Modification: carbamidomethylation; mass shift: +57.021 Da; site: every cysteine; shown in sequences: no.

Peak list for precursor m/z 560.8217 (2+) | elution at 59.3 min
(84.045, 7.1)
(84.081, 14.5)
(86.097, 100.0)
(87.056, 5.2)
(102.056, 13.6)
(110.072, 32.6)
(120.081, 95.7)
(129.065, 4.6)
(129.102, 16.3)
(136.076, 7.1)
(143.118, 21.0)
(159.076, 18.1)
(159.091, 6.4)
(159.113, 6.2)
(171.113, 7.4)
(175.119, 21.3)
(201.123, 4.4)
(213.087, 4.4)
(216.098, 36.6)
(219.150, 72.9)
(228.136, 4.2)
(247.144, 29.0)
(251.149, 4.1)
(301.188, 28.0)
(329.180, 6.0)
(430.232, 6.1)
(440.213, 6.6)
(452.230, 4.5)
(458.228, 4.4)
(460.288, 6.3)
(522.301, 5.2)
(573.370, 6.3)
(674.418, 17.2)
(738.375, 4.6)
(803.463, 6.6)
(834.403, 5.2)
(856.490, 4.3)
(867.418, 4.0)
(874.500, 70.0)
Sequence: FVAETLATLR
P(correct): 99%
Formula: C51H85N13O15
Calculated mass: 1119.6288 Da
Precursor neutral mass: 1119.629 Da
Residues the ladder does not order: F1-V2, A7-L9
Identified fragments: 84.05 -> imm(E-H2O), 86.10 -> imm(L/I), 102.06 -> imm(E), 120.08 -> imm(F), 143.12 -> int VA-CO, 171.11 -> int VA, 175.12 -> y1, 219.15 -> a2, 247.14 -> b2, 460.29 -> y4, 573.37 -> y5, 674.42 -> y6, 803.46 -> y7, 856.49 -> y8-H2O, 874.50 -> y8

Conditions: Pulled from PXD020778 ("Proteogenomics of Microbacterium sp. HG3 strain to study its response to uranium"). The origin of the sample is Microbacterium sp. Recorded for this sample: strain: HG3. Peptides were produced with trypsin as the protease. Spectra from Q Exactive HF.